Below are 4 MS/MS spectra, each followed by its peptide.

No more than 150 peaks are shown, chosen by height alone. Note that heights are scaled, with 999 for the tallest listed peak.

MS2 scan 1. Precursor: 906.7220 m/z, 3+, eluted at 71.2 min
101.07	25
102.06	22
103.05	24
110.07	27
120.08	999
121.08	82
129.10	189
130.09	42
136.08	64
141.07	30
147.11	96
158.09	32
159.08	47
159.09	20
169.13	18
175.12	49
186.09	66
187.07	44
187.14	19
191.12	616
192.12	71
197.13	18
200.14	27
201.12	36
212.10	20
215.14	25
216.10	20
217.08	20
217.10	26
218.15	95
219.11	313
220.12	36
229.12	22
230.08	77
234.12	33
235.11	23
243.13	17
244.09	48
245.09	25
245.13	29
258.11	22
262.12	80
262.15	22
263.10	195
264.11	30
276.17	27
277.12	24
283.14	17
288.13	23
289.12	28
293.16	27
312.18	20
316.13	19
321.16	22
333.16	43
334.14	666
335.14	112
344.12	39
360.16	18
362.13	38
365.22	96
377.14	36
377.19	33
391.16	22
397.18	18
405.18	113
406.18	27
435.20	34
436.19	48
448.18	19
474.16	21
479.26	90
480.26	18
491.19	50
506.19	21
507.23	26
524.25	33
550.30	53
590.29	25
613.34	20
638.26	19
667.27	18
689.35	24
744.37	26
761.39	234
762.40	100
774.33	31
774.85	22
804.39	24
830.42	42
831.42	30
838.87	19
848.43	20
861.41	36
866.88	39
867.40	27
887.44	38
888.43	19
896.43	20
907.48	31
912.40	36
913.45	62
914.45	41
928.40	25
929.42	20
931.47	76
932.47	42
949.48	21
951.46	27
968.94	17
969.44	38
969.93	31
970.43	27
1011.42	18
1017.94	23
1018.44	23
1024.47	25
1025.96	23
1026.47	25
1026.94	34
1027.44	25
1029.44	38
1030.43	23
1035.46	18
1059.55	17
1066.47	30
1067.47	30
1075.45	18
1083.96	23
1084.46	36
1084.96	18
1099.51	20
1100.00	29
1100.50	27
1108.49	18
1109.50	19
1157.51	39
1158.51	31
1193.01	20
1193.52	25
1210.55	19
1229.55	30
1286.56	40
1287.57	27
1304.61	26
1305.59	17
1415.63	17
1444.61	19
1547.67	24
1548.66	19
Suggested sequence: AFDAFNDNFEDQFKTS[Phospho]PNANFAK
Conf.: high
Runners-up: none
Modified residues: phosphorylation on S16
Share of listed intensity explained: 76%
Fragment annotation: y_1 (147.11); y_2 (218.15); y_3 (365.22); y_4 (479.26); y_5 (550.30); y_7 (761.39); y_8 (928.40); y_9 (1029.44); y_11 (1304.61); y_13 (1547.67); y_14++ (838.87); y_15++ (912.40); y_16++ (969.44); y_17++ (1026.94); y_18++ (1083.96); y_19++ (1157.51); y_20++ (1193.01); b_2 (219.11); b_3 (334.14); b_4 (405.18); y_1-H2O (129.10); y_1-NH3 (130.09); y_2-H2O (200.14); y_2-NH3 (201.12); y_7-NH3 (744.37); y_8-H3PO4 (830.42); y_9-H3PO4 (931.47); y_9-H2O (1011.42); y_10-H3PO4 (1059.55); y_12-NH3 (1415.63); y_17-H2O++ (1017.94); y_18-NH3++ (1075.45); y_19-H3PO4++ (1108.49); b_3-H2O (316.13); a_2 (191.12); int(NA-CO) (158.09); int(DA-CO) (159.08); int(NA) (186.09); int(DA) (187.07); int(PN) (212.10); int(DQ-CO) (216.10); int(ND) (230.08); int(FN-CO) (234.12); int(FD-CO) (235.11); int(DQ) (244.09); int(FN) (262.12); int(FD) (263.10); int(FK) (276.17); int(FE) (277.12); int(PNA) (283.14); int(AFN) (333.16); int(NDN) (344.12); int(NFE) (391.16); int(PNAN) (397.18); int(DAFN) (448.18); int(FNDN) (491.19); int(DNFE) (506.19); imm Q (101.07); imm E (102.06); imm F (120.08); imm F 13C (121.08); a_2 13C (192.12); b_2 13C (220.12); int(FD) 13C (264.11); b_3 13C (335.14); b_4 13C (406.18); y_4 13C (480.26); y_7 13C (762.40); y_8-H3PO4 13C (831.42); y_9-H3PO4 13C (932.47); y_16++ 13C (969.93); y_16++ 13C2 (970.43); y_17-H2O++ 13C (1018.44); y_17++ 13C (1027.44); y_18++ 13C (1084.46); y_18++ 13C2 (1084.96); y_20++ 13C (1193.52); y_13 13C (1548.66)

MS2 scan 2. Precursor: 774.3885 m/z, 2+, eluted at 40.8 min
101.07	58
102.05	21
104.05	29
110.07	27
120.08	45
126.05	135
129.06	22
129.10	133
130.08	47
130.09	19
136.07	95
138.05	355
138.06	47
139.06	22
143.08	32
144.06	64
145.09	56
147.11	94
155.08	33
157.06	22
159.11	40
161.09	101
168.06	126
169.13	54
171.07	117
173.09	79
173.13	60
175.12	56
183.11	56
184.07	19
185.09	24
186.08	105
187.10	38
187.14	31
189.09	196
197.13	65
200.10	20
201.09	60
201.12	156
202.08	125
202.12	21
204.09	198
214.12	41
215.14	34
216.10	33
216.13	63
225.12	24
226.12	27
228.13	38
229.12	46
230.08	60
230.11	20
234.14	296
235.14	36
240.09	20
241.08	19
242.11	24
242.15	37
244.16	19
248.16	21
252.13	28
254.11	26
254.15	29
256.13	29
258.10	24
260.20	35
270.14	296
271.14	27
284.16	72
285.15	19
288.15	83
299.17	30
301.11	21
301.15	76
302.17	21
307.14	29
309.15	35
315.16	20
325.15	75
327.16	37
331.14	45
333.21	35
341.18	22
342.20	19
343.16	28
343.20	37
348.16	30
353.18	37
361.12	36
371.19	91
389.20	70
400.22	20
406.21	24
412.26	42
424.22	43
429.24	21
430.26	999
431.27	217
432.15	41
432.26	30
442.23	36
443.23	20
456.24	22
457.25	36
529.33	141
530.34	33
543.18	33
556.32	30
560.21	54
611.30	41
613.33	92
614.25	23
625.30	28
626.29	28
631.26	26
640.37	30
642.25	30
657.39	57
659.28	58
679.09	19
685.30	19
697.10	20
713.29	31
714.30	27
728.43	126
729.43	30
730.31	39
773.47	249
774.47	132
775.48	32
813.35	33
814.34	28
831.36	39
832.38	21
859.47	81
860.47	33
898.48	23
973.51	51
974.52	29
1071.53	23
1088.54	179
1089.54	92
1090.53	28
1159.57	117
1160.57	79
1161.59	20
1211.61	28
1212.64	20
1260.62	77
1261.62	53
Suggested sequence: TSVTAN[Deamidated]NMAQVPVSK
Conf.: high
Runners-up: none
Modified residues: deamidation on N6
Share of listed intensity explained: 50%
Fragment annotation: y_2 (234.14); y_3 (333.21); y_4 (430.26); y_5 (529.33); y_6 (657.39); y_7 (728.43); y_8 (859.47); y_9 (973.51); y_10 (1088.54); y_11 (1159.57); y_12 (1260.62); b_2 (189.09); b_3 (288.15); b_4 (389.20); y_1-NH3 (130.08); y_2-H2O (216.13); y_4-H2O (412.26); y_6-NH3 (640.37); b_2-H2O (171.07); b_3-H2O (270.14); b_4-H2O (371.19); a_2 (161.09); int(VT-H2O) (183.11); int(VP) (197.13); int(VT) (201.12); int(N[Deamidated]N-CO) (202.08); int(QV) (228.13); int(N[Deamidated]N) (230.08); int(PVS) (284.16); int(AQV) (299.17); int(AN[Deamidated]N) (301.11); int(MAQ) (331.14); int(N[Deamidated]NM) (361.12); int(AN[Deamidated]NM) (432.15); imm M (104.05); y_2 13C (235.14); y_4 13C (431.27); y_5 13C (530.34); y_7 13C (729.43); y_8 13C (860.47); y_9 13C (974.52); y_10 13C (1089.54); y_10 13C2 (1090.53); y_11 13C (1160.57); y_12 13C (1261.62)

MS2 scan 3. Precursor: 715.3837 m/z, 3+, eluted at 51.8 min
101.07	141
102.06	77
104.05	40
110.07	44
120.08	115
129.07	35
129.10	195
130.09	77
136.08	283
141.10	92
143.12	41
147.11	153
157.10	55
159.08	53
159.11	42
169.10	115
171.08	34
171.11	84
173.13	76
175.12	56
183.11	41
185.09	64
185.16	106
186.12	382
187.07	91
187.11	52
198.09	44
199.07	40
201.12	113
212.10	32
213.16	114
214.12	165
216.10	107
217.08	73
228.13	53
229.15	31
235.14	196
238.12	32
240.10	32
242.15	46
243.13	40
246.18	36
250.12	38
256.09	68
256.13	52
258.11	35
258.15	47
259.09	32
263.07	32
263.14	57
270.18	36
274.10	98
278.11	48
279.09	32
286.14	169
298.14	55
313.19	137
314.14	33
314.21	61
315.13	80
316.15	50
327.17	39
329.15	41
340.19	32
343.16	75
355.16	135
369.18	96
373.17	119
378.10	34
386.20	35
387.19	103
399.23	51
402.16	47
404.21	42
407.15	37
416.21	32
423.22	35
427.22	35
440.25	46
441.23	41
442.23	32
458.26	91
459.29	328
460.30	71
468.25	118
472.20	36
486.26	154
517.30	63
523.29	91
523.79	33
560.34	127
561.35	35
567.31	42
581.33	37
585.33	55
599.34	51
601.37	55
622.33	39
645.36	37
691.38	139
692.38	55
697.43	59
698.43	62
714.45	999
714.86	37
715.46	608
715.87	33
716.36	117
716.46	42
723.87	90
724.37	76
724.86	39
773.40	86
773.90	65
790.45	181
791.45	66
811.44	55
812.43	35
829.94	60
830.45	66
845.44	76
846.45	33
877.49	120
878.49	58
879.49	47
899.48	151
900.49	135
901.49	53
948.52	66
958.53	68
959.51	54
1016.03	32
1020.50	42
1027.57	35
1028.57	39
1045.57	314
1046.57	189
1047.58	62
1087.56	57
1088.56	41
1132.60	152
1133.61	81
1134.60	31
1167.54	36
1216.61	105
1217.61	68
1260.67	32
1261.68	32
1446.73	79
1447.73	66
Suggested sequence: IGDTVLVGEQSPASVMTPSKK
Conf.: very high
Runners-up: none
Modified residues: none
Share of listed intensity explained: 43%
Fragment annotation: y_1 (147.11); y_4 (459.29); y_5 (560.34); y_6 (691.38); y_7 (790.45); y_8 (877.49); y_9 (948.52); y_10 (1045.57); y_10++ (523.29); y_11 (1132.60); y_12 (1260.67); y_14 (1446.73); y_14++ (723.87); y_15++ (773.40); y_16++ (829.94); y_20++ (1016.03); b_2 (171.11); b_3 (286.14); b_4 (387.19); b_5 (486.26); b_6 (599.34); y_1-H2O (129.10); y_1-NH3 (130.09); y_10-H2O (1027.57); b_4-H2O (369.18); b_5-H2O (468.25); b_6-H2O (581.33); a_2 (143.12); a_3 (258.15); a_5 (458.26); int(SPA-H2O) (238.12); int(GDT-H2O) (256.09); int(SPA) (256.13); int(LVG) (270.18); int(GDT) (274.10); int(DTV-H2O) (298.14); int(PSK) (313.19); int(GEQ) (315.13); int(DTV) (316.15); int(SPAS) (343.16); int(GDTV) (373.17); int(LVGE) (399.23); int(GEQS) (402.16); imm Q (101.07); imm E (102.06); imm M (104.05); y_4 13C (460.30); y_10++ 13C (523.79); y_5 13C (561.35); y_6 13C (692.38); y_14++ 13C (724.37); y_15++ 13C (773.90); y_7 13C (791.45); y_16++ 13C (830.45); y_8 13C (878.49); y_8 13C2 (879.49); y_10-H2O 13C (1028.57); y_10 13C (1046.57); y_10 13C2 (1047.58); y_11 13C (1133.61); y_12 13C (1261.68); y_14 13C (1447.73)

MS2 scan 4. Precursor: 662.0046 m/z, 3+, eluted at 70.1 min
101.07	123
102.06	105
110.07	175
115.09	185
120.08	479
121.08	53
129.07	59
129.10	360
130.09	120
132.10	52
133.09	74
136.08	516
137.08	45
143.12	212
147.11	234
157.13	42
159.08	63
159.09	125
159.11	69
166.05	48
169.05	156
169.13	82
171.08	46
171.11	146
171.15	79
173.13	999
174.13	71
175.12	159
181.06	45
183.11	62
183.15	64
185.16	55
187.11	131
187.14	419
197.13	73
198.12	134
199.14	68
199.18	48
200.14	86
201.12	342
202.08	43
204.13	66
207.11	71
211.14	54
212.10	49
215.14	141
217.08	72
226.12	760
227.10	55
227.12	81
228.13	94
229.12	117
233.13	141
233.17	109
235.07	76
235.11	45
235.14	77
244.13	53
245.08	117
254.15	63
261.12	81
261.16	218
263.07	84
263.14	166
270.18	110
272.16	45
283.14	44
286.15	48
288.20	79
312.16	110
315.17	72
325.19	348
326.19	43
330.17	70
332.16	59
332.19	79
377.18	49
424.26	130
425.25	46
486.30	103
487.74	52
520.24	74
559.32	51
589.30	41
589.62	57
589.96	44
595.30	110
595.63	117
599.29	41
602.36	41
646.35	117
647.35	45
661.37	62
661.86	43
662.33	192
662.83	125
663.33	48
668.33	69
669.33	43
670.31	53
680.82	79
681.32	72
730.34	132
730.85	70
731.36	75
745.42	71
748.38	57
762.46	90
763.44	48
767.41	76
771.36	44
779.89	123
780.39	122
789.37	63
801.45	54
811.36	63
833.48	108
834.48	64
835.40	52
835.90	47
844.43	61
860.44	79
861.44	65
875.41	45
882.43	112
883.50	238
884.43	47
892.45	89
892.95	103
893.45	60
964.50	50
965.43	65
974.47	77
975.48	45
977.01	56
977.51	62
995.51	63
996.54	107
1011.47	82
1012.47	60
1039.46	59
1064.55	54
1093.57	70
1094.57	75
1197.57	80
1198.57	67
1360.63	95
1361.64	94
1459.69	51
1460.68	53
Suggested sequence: SLPQVVYSDIDVSNLANK and a sodium ion in place of a proton (+21.982 Da), position not fixed by the fragments
Conf.: high
Runners-up: none
Fragment annotation: y_1 (147.11); y_2 (261.16); y_3 (332.19); y_5 (559.32); y_6 (646.35); y_7 (745.42); y_8 (882.43); y_9 (995.51); y_11 (1197.57); y_11++ (599.29); y_12 (1360.63); y_12++ (680.82); y_13 (1459.69); y_13++ (730.34); y_14++ (779.89); y_16++ (892.45); y_16+++ (595.30); b_2 (201.12); y_1-H2O (129.10); y_1-NH3 (130.09); y_2-NH3 (244.13); y_3-NH3 (315.17); y_15-NH3++ (835.40); b_2-H2O (183.11); a_2 (173.13); a_3 (270.18); int(PQV) (325.19); int(PQVV) (424.26); imm Q (101.07); imm Y (136.08); imm Y 13C (137.08); a_2 13C (174.13); int(PQV) 13C (326.19); y_16+++ 13C (595.63); y_12++ 13C (681.32); y_15-NH3++ 13C (835.90); y_16++ 13C (892.95); y_16++ 13C2 (893.45); y_11 13C (1198.57); y_12 13C (1361.64)

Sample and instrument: Sample species: Drosophila melanogaster. Proteins were cut into peptides with trypsin. These are HCD spectra acquired on Q Exactive.